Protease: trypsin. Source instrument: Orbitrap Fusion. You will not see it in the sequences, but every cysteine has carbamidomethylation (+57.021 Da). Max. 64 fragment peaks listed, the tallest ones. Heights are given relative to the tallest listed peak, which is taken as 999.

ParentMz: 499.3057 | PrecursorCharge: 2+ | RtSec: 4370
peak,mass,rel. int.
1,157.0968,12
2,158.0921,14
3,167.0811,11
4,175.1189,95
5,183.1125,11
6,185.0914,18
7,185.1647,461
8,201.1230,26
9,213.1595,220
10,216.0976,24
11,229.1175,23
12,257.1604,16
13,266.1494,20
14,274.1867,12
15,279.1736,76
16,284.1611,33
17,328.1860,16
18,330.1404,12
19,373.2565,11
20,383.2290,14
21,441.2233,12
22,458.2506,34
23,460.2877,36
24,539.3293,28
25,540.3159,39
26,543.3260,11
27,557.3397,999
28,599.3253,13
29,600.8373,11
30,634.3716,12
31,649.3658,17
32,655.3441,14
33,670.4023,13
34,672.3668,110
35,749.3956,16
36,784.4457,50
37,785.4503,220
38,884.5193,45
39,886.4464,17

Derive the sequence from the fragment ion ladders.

The precursor has m/z 499.3057 and charge 2+, which gives a neutral mass of 996.597 Da.

Series: y; read from: C-terminus; start: water plus a proton (19.018):
y1 175.1189: +156.1011 = R
y2 274.1867: +99.0678 = V
y3 373.2565: +99.0698 = V
y4 460.2877: +87.0312 = S
y5 557.3397: +97.0520 = P
y6 672.3668: +115.0271 = D
y7 785.4503: +113.0835 = L/I
y8 884.5193: +99.0690 = V
Final y -> MH+: 113.08 = L/I

Record: peptide IVIDPSVVR, matched; mass 996.597 Da, calculated. The ladders do not distinguish L from I.

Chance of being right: 99%
Ion assignments: 175.1189 y1; 274.1867 y2; 373.2565 y3; 460.2877 y4; 557.3397 y5; 279.1736 y5(2+); 672.3668 y6; 785.4503 y7; 884.5193 y8; 213.1595 b2; 158.0921 y1-17; 257.1604 y2-17; 539.3293 y5-18; 540.3159 y5-17; 655.3441 y6-17; 185.1647 a2; 157.0968 internal-PS-28; 167.0811 internal-PS-18; 185.0914 internal-PS; 201.1230 internal-ID-28; 229.1175 internal-ID; 266.1494 internal-PSV-18; 284.1611 internal-PSV; 328.1860 internal-VID; 383.2290 internal-PSVV